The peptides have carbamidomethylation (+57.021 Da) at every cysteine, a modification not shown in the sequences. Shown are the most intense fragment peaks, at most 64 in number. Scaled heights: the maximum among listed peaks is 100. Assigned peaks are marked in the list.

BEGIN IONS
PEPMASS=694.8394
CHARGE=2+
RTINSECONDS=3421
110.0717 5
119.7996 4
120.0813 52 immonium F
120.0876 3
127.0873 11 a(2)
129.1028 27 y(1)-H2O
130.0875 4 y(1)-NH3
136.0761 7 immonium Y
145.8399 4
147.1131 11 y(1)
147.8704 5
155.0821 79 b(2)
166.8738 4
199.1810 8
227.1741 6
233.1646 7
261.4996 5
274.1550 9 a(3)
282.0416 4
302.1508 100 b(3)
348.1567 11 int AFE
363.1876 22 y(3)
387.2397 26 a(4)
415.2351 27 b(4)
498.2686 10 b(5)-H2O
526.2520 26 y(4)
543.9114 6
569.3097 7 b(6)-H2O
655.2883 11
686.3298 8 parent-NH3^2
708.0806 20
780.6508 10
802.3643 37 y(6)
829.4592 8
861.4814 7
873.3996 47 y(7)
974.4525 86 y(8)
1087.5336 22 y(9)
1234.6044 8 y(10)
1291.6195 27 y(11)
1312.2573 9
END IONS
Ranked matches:
1. PGFLTAFEYSEK: 0.90
Protein match: Meiotic recombination protein DMC1/LIM15 homolog (DMC1, Q14565)
Organism: Homo sapiens
Residues whose order the peaks leave open: F7-E8, S10-E11

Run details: Species of origin: Homo sapiens. The experiment used HCD for fragmentation.